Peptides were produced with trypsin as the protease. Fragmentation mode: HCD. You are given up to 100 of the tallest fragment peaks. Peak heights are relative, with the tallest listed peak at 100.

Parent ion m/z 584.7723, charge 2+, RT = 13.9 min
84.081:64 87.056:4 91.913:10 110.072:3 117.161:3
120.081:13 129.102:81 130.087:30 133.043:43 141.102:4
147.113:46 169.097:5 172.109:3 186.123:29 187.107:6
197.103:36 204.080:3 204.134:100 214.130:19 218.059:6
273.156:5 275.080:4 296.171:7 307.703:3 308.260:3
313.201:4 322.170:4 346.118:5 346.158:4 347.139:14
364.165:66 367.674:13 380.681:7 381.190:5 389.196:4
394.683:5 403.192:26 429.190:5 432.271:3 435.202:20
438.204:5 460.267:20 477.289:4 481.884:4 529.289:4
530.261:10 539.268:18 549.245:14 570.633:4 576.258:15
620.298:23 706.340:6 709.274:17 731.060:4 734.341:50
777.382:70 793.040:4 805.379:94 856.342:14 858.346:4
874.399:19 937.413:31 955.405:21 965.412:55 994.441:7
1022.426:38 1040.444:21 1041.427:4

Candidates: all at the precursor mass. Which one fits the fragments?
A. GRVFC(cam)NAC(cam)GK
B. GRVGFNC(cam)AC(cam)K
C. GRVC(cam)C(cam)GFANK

A.

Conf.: near certain
What each peak is:
ion	m/z
imm(K-NH3)	84.08
imm(N)	87.06
imm(F)	120.08
y1-H2O+	129.10
y1-NH3+	130.09
imm(C(cam))	133.04
y1+	147.11
y2-H2O+	186.12
y2-NH3+	187.11
b2-NH3+	197.10
y2+	204.13
b2+	214.13
internal C(cam)G	218.06
internal C(cam)N	275.08
b3-NH3+	296.17
b3+	313.20
internal C(cam)NA	346.12
y3-NH3+	347.14
y3+	364.17
b6++	367.67
b7-NH3++	394.68
b7++	403.19
a4+	432.27
y4+	435.20
b4+	460.27
y5+	549.25
precursor-NH3++	576.26
b5+	620.30
y6+	709.27
b6+	734.34
a7+	777.38
b7+	805.38
y7+	856.34
a8+	937.41
y8+	955.41
b8+	965.41
a9+	994.44
b9+	1022.43